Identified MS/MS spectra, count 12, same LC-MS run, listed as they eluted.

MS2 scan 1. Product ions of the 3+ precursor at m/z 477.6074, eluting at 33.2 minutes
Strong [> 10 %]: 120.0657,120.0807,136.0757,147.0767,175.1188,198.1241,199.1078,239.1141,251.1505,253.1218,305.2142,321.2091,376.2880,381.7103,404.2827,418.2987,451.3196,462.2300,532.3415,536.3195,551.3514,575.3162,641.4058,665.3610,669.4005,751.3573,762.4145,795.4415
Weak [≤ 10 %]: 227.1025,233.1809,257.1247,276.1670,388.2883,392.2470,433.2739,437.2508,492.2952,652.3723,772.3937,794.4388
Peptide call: (tmtpro)-LNHPEVYVR (99%)
Modified residues: a TMTpro tag on the N-terminus; Explained intensity: 41%; From protein: Serine/threonine-protein kinase SMG1 (Smg1, Q8BKX6); Position in protein: 1828-1836; Observed mass: 1429.800 Da; Residues whose order the peaks leave open: Y7-V8
Peak assignments:
| m/z | ion |
|---|---|
| 136.0757 | Y immonium |
| 175.1188 | y(1) |
| 305.2142 | intact tag |
| 381.7103 | y(6)^2+ |
| 418.2987 | b(1) |
| 437.2508 | y(3) |
| 532.3415 | b(2) |
| 536.3195 | y(4) |
| 641.4058 | a(3) |
| 652.3723 | b(3)-17 |
| 665.3610 | y(5) |
| 669.4005 | b(3) |
| 762.4145 | y(6) |

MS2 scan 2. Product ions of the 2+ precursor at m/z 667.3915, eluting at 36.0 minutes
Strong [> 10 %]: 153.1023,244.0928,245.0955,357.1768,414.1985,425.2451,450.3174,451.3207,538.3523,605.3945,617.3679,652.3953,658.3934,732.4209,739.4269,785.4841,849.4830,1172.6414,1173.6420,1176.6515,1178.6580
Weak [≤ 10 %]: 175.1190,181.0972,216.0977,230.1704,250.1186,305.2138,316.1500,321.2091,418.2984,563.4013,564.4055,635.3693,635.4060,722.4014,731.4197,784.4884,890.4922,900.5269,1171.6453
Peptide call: (tmtpro)-EQLNTVGLR (90%)
Modified residues: a TMTpro tag on the N-terminus; Explained intensity: 6%; From protein: Serine/threonine-protein kinase TBK1 (Tbk1, Q9WUN2); Position in protein: 385-393; Observed mass: 1332.768 Da; Residues whose order the peaks leave open: Q2-T5, V6-L8
Peak assignments:
| m/z | ion |
|---|---|
| 175.1190 | y(1) |
| 305.2138 | intact tag |
| 658.3934 | precursor-18^2+ |
| 890.4922 | b(5) |
| 900.5269 | y(8) |

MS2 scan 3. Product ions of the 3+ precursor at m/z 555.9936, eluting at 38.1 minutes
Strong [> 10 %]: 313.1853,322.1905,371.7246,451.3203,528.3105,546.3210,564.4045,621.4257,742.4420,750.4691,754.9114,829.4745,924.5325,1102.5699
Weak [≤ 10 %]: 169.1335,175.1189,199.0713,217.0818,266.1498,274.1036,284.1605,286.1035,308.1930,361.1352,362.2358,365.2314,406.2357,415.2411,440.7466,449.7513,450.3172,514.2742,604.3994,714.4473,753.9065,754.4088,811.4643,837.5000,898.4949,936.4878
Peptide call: (tmtpro)-GPSPVSSEGIK(tmtpro) (99%)
Modified residues: a TMTpro tag on the N-terminus and a TMTpro tag on K11; Explained intensity: 77%; From protein: Solute carrier family 12 member 5 (Slc12a5, Q91V14); Position in protein: 1042-1052; Observed mass: 1664.959 Da; Residues whose order the peaks leave open: P2-S3, P4-V5
Peak assignments:
| m/z | ion |
|---|---|
| 199.0713 | internal SE-18 |
| 217.0818 | internal SE |
| 266.1498 | internal SPV-18 |
| 274.1036 | internal SEG |
| 284.1605 | internal SPV |
| 361.1352 | internal SSEG |
| 362.2358 | b(1) |
| 451.3203 | y(1) |
| 528.3105 | b(3)-18 |
| 546.3210 | b(3) |
| 564.4045 | y(2) |
| 604.3994 | y(3)-17 |
| 621.4257 | y(3) |
| 714.4473 | a(5) |
| 742.4420 | b(5) |
| 750.4691 | y(4) |
| 811.4643 | b(6)-18 |
| 829.4745 | b(6) |
| 837.5000 | y(5) |
| 898.4949 | b(7)-18 |
| 924.5325 | y(6) |
| 1102.5699 | b(9) |

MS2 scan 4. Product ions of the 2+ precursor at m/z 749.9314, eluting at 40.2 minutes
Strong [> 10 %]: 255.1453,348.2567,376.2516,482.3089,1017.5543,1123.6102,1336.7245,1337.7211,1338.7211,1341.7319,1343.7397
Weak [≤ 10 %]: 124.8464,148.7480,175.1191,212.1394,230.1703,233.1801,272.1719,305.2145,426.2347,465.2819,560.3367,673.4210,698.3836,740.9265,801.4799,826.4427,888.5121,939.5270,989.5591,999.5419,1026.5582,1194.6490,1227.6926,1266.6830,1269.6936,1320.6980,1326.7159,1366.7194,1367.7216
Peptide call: (tmtpro)-APSLQSEPLPR (99%)
Modified residues: a TMTpro tag on the N-terminus; Explained intensity: 51%; From protein: Rab3 GTPase-activating protein non-catalytic subunit (Rab3gap2, Q8BMG7); Position in protein: 912-922; Observed mass: 1497.848 Da; Residues whose order the peaks leave open: P8-L9
Peak assignments:
| m/z | ion |
|---|---|
| 175.1191 | y(1) |
| 255.1453 | y(2)-17 |
| 272.1719 | y(2) |
| 305.2145 | intact tag |
| 348.2567 | a(1) |
| 376.2516 | b(1) |
| 426.2347 | internal PSLQ |
| 465.2819 | y(4)-17 |
| 482.3089 | y(4) |
| 560.3367 | b(3) |
| 673.4210 | b(4) |
| 698.3836 | y(6) |
| 740.9265 | precursor-18^2+ |
| 801.4799 | b(5) |
| 826.4427 | y(7) |
| 888.5121 | b(6) |
| 939.5270 | y(8) |
| 989.5591 | a(7) |
| 999.5419 | b(7)-18 |
| 1017.5543 | b(7) |
| 1026.5582 | y(9) |
| 1123.6102 | y(10) |
| 1227.6926 | b(9) |

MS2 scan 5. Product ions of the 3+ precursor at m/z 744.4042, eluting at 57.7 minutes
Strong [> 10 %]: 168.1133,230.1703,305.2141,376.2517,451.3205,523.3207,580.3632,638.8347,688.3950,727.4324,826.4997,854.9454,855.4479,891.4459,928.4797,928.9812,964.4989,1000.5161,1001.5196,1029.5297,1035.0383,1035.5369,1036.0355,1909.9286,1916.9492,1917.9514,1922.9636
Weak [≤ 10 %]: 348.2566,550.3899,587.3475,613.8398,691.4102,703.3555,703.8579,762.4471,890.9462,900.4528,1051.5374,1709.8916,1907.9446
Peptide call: (tmtpro)-AFPAANERDEVFEK(tmtpro) (99%)
Modified residues: a TMTpro tag on the N-terminus and a TMTpro tag on K14; Explained intensity: 47%; From protein: Protein piccolo (Pclo, Q9QYX7); Position in protein: 1865-1878; Observed mass: 2230.191 Da; Residues whose order the peaks leave open: P3-A4, N6-E7, R8-D9
Peak assignments:
| m/z | ion |
|---|---|
| 305.2141 | intact tag |
| 348.2566 | a(1) |
| 376.2517 | b(1) |
| 451.3205 | y(1) |
| 523.3207 | b(2) |
| 580.3632 | y(2) |
| 613.8398 | y(7)^2+ |
| 638.8347 | b(9)^2+ |
| 691.4102 | b(4) |
| 703.3555 | b(10)^2+ |
| 703.8579 | b(10)^2+ 13C |
| 727.4324 | y(3) |
| 762.4471 | b(5) |
| 826.4997 | y(4) |
| 854.9454 | y(12)^2+ |
| 855.4479 | y(12)^2+ 13C |
| 890.9462 | b(13)^2+ |
| 891.4459 | b(13)^2+ 13C |
| 928.4797 | y(13)^2+ |
| 928.9812 | y(13)^2+ 13C |

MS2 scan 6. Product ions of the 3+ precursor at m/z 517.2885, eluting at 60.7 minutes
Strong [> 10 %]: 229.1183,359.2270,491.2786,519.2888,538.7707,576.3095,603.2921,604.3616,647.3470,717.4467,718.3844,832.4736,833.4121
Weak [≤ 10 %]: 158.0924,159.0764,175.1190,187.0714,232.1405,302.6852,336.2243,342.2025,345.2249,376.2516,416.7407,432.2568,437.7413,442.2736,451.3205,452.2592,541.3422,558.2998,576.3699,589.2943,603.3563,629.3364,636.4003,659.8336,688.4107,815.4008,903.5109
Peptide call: (tmtpro)-ADLIDAAGSSLGR (99%)
Modified residues: a TMTpro tag on the N-terminus; Explained intensity: 81%; From protein: HECT domain E3 ubiquitin protein ligase 4 (Hectd4, E9Q2E4); Position in protein: 584-596; Observed mass: 1548.844 Da; Residues whose order the peaks leave open: none
Peak assignments:
| m/z | ion |
|---|---|
| 158.0924 | y(1)-17 |
| 159.0764 | internal DA-28 |
| 175.1190 | y(1) |
| 187.0714 | internal DA |
| 229.1183 | internal DL |
| 232.1405 | y(2) |
| 342.2025 | internal DLI |
| 345.2249 | y(3) |
| 376.2516 | b(1) |
| 432.2568 | y(4) |
| 491.2786 | b(2) |
| 519.2888 | y(5) |
| 558.2998 | y(6)-18 |
| 576.3095 | y(6) |
| 576.3699 | a(3) |
| 604.3616 | b(3) |
| 629.3364 | y(7)-18 |
| 647.3470 | y(7) |
| 717.4467 | b(4) |
| 718.3844 | y(8) |
| 815.4008 | y(9)-18 |
| 832.4736 | b(5) |
| 833.4121 | y(9) |
| 903.5109 | b(6) |

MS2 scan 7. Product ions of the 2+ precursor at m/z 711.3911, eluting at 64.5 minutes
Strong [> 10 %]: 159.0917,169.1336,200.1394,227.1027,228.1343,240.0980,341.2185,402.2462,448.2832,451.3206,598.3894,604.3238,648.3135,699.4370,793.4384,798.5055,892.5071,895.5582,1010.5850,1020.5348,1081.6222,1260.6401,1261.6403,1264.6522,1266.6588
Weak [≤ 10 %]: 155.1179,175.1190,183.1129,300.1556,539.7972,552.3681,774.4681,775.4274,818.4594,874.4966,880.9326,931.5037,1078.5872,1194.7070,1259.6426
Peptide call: (tmtpro)-LLQDMDINR (90%)
Modified residues: a TMTpro tag on the N-terminus; Explained intensity: 6%; From protein: Lipopolysaccharide-responsive and beige-like anchor protein (Lrba, E9Q3Y4); Position in protein: 1505-1513; Observed mass: 1420.768 Da; Residues whose order the peaks leave open: L1-D4, M5-D6, I7-N8
Peak assignments:
| m/z | ion |
|---|---|
| 175.1190 | y(1) |
| 402.2462 | y(3) |
| 648.3135 | y(5) |
| 774.4681 | b(4) |
| 1020.5348 | b(6) |

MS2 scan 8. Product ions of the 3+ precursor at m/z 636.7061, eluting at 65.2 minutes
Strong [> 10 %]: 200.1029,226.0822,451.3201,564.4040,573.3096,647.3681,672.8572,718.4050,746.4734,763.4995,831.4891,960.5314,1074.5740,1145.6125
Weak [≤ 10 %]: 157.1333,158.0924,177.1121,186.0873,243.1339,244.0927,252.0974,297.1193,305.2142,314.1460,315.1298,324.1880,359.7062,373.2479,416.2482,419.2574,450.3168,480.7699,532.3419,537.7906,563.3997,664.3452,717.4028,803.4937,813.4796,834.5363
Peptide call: (tmtpro)-NLDALENAQAIK(tmtpro) (99%)
Modified residues: a TMTpro tag on the N-terminus and a TMTpro tag on K12; Explained intensity: 82%; From protein: NLR family member X1 (Nlrx1, Q3TL44); Position in protein: 648-659; Observed mass: 1907.096 Da; Residues whose order the peaks leave open: Q9-A10
Peak assignments:
| m/z | ion |
|---|---|
| 158.0924 | internal NA-28 |
| 186.0873 | internal NA |
| 200.1029 | internal AQ |
| 226.0822 | internal EN-18 |
| 243.1339 | internal LE |
| 244.0927 | internal EN |
| 297.1193 | internal ENA-18 |
| 305.2142 | intact tag |
| 314.1460 | internal NAQ |
| 315.1298 | internal ENA |
| 419.2574 | b(1) |
| 451.3201 | y(1) |
| 532.3419 | b(2) |
| 564.4040 | y(2) |
| 647.3681 | b(3) |
| 718.4050 | b(4) |
| 746.4734 | y(4)-17 |
| 763.4995 | y(4) |
| 803.4937 | a(5) |
| 813.4796 | b(5)-18 |
| 831.4891 | b(5) |
| 834.5363 | y(5) |
| 960.5314 | b(6) |
| 1074.5740 | b(7) |
| 1145.6125 | b(8) |

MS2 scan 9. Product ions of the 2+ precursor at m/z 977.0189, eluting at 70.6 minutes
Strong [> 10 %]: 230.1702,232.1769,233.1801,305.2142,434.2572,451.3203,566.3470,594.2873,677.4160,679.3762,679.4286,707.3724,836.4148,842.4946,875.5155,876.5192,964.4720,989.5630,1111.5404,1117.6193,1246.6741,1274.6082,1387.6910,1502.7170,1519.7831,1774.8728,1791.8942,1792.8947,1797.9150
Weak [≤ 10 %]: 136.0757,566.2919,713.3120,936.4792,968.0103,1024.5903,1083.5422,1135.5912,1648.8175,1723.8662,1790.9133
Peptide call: (tmtpro)-EC(cam)IEQFYLDK(tmtpro) (99%)
Modified residues: a TMTpro tag on the N-terminus, carbamidomethylation on C2 and a TMTpro tag on K10; Explained intensity: 64%; From protein: BAI1-associated protein 3 (Baiap3, Q80TT2); Position in protein: 954-963; Observed mass: 1952.023 Da; Residues whose order the peaks leave open: none
Peak assignments:
| m/z | ion |
|---|---|
| 136.0757 | Y immonium |
| 305.2142 | intact tag |
| 434.2572 | b(1) |
| 451.3203 | y(1) |
| 566.2919 | a(2) |
| 566.3470 | y(2) |
| 594.2873 | b(2) |
| 679.3762 | a(3) |
| 679.4286 | y(3) |
| 707.3724 | b(3) |
| 836.4148 | b(4) |
| 842.4946 | y(4) |
| 936.4792 | a(5) |
| 964.4720 | b(5) |
| 968.0103 | precursor-18^2+ |
| 989.5630 | y(5) |
| 1083.5422 | a(6) |
| 1111.5404 | b(6) |
| 1117.6193 | y(6) |
| 1246.6741 | y(7) |
| 1274.6082 | b(7) |
| 1387.6910 | b(8) |
| 1502.7170 | b(9) |
| 1519.7831 | y(9) |

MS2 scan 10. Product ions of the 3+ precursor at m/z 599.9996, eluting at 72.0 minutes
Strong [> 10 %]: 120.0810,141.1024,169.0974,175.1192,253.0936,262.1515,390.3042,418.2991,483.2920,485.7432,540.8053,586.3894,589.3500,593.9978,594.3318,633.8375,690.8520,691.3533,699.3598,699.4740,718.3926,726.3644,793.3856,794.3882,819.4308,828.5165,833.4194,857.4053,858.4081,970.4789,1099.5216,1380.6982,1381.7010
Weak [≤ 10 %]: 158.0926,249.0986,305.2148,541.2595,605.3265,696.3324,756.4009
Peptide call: (tmtpro)-LPALEHDEGMLLR (99%)
Modified residues: a TMTpro tag on the N-terminus; Explained intensity: 81%; From protein: Dedicator of cytokinesis protein 3 (Dock3, Q8CIQ7); Position in protein: 1979-1991; Observed mass: 1796.977 Da; Residues whose order the peaks leave open: P2-A3
Peak assignments:
| m/z | ion |
|---|---|
| 141.1024 | internal PA-28 |
| 158.0926 | y(1)-17 |
| 169.0974 | internal PA |
| 175.1192 | y(1) |
| 253.0936 | internal HD |
| 305.2148 | intact tag |
| 390.3042 | a(1) |
| 418.2991 | b(1) |
| 483.2920 | b(6)^2+ |
| 485.7432 | y(8)^2+ |
| 540.8053 | b(7)^2+ |
| 541.2595 | y(9)-18^2+ |
| 586.3894 | b(3) |
| 589.3500 | y(5) |
| 593.9978 | precursor-18^3+ |
| 594.3318 | precursor-18^3+ 13C |
| 605.3265 | b(8)^2+ |
| 633.8375 | b(9)^2+ |
| 690.8520 | y(12)^2+ |
| 691.3533 | y(12)^2+ 13C |
| 699.3598 | b(10)^2+ |
| 699.4740 | b(4) |
| 718.3926 | y(6) |
| 828.5165 | b(5) |
| 833.4194 | y(7) |
| 970.4789 | y(8) |
| 1099.5216 | y(9) |
| 1380.6982 | y(12) |
| 1381.7010 | y(12) 13C |
Likely also present: (tmtpro)-YEEMFPAFTDSR [z=3] - y(2) 262.1515, y(6) 696.3324, b(3) 726.3644, y(7) 793.3856, b(4) 857.4053

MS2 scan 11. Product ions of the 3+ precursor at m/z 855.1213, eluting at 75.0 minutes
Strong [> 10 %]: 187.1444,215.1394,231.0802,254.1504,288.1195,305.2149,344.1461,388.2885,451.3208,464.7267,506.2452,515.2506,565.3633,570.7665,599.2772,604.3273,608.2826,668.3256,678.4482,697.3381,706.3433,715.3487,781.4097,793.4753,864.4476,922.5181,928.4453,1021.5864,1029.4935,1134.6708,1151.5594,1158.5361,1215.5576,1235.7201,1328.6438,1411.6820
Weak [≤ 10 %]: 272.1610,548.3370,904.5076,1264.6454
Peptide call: (tmtpro)-M(ox)TDIM(ox)TEGITIVEDINK(tmtpro) (99%)
Modified residues: a TMTpro tag on the N-terminus, oxidation on M1, oxidation on M5 and a TMTpro tag on K17; Explained intensity: 78%; From protein: Syntaxin-binding protein 1 (Stxbp1, O08599); Position in protein: 47-63; Observed mass: 2562.342 Da; Residues whose order the peaks leave open: M1-D3
Peak assignments:
| m/z | ion |
|---|---|
| 187.1444 | internal IT-28 |
| 215.1394 | internal IT |
| 254.1504 | internal GIT-18 |
| 272.1610 | internal GIT |
| 288.1195 | internal TEG |
| 305.2149 | intact tag |
| 344.1461 | internal VED |
| 451.3208 | y(1) |
| 548.3370 | y(2)-17 |
| 565.3633 | y(2) |
| 604.3273 | b(3)-64 |
| 668.3256 | b(3) |
| 678.4482 | y(3) |
| 781.4097 | b(4) |
| 793.4753 | y(4) |
| 864.4476 | b(5)-64 |
| 904.5076 | y(5)-18 |
| 922.5181 | y(5) |
| 928.4453 | b(5) |
| 1021.5864 | y(6) |
| 1029.4935 | b(6) |
| 1134.6708 | y(7) |
| 1151.5594 | b(8)-64 |
| 1158.5361 | b(7) |
| 1215.5576 | b(8) |
| 1235.7201 | y(8) |
| 1264.6454 | b(9)-64 |
| 1328.6438 | b(9) |
| 1411.6820 | b(10)-18 |

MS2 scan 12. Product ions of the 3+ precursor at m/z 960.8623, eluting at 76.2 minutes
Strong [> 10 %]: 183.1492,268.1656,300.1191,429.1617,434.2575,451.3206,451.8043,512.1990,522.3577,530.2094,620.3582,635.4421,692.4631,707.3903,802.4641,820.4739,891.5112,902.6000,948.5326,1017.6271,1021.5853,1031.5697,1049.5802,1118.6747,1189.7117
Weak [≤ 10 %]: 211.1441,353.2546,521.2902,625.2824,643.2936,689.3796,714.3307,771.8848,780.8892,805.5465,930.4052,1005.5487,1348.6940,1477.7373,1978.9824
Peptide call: (tmtpro)-ESVSLAGTPSDETLATDPLGLAK(tmtpro) (99%)
Modified residues: a TMTpro tag on the N-terminus and a TMTpro tag on K23; Explained intensity: 91%; From protein: Liprin-alpha-3 (Ppfia3, P60469); Position in protein: 785-807; Observed mass: 2879.565 Da; Residues whose order the peaks leave open: P9-D11, T13-L14
Peak assignments:
| m/z | ion |
|---|---|
| 183.1492 | internal PL-28 |
| 211.1441 | internal PL |
| 268.1656 | internal PLG |
| 300.1191 | internal PSD |
| 429.1617 | internal PSDE |
| 434.2575 | b(1) |
| 451.3206 | y(1) |
| 451.8043 | y(6)^2+ |
| 521.2902 | b(2) |
| 522.3577 | y(2) |
| 530.2094 | internal PSDET |
| 620.3582 | b(3) |
| 635.4421 | y(3) |
| 643.2936 | internal PSDETL |
| 689.3796 | b(4)-18 |
| 692.4631 | y(4) |
| 707.3903 | b(4) |
| 802.4641 | b(5)-18 |
| 805.5465 | y(5) |
| 820.4739 | b(5) |
| 891.5112 | b(6) |
| 902.6000 | y(6) |
| 948.5326 | b(7) |
| 1017.6271 | y(7) |
| 1021.5853 | a(8) |
| 1031.5697 | b(8)-18 |
| 1049.5802 | b(8) |
| 1118.6747 | y(8) |
| 1189.7117 | y(9) |
| 1348.6940 | b(11) |
| 1477.7373 | b(12) |
| 1978.9824 | b(17) |

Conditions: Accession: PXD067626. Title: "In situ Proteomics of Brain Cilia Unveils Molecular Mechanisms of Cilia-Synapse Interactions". The sample was sourced from Mus musculus. Recorded for this sample: extract: streptavidin-enriched biotinylated proteins; fraction: fraction 5. Protein digestion was performed with trypsin. Tandem mass spectra were obtained by HCD.